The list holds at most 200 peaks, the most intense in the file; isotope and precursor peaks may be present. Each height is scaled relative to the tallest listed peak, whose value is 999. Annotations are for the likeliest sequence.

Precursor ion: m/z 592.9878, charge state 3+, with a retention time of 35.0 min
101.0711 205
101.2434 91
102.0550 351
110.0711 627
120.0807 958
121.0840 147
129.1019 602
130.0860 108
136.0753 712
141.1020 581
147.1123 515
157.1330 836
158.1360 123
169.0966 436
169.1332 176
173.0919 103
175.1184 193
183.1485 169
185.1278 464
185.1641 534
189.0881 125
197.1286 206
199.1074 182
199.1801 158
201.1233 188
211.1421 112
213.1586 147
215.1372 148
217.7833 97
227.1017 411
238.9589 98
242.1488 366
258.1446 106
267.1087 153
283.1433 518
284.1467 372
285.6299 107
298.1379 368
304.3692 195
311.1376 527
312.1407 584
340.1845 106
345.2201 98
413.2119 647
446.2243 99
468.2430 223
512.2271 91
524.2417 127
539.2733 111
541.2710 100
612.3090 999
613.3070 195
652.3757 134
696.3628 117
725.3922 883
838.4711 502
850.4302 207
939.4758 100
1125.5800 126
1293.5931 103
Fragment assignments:
Imm-Q 101.0711
Imm-E 102.0550
Imm-H 110.0711
y1-H2O 129.1019
y1-NH3 130.0860
a2 141.1020
y1 147.1123
b2 169.0966
y2-H2O 258.1446
b3 298.1379
int(PEI) 340.1845
y3 413.2119
int(PEIQ) 468.2430
y4-NH3 524.2417
b5 539.2733
y4 541.2710
y5 612.3090
y5 iso1 613.3070
y6 725.3922
y7 838.4711
b8-H2O 850.4302
b9 939.4758
y10 1125.5800
Possible peptides:
- APEIQIDTALIAQHEK: 99%
Modified residues: none
Theoretical neutral mass: 1775.9418 Da
Precursor error: -0.1 ppm
Matched intensity: 46%
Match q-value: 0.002
From protein: GTP-binding nuclear protein (PCOR1329_LOCUS83399, A0ABN9YB24)
Protein positions: 178-193
Neutral mass: 1775.942 Da

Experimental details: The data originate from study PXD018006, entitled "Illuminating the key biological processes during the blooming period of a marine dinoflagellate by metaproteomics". Sample from Prorocentrum donghaiense. Sample conditions: material: cells (field phytoplankton); setting: coastal sea, dinoflagellate bloom area; extract: tryptic peptides, high-pH reversed-phase fraction. Proteins were proteolysed with trypsin. Precursors were fragmented using HCD; instrument: Q Exactive HF.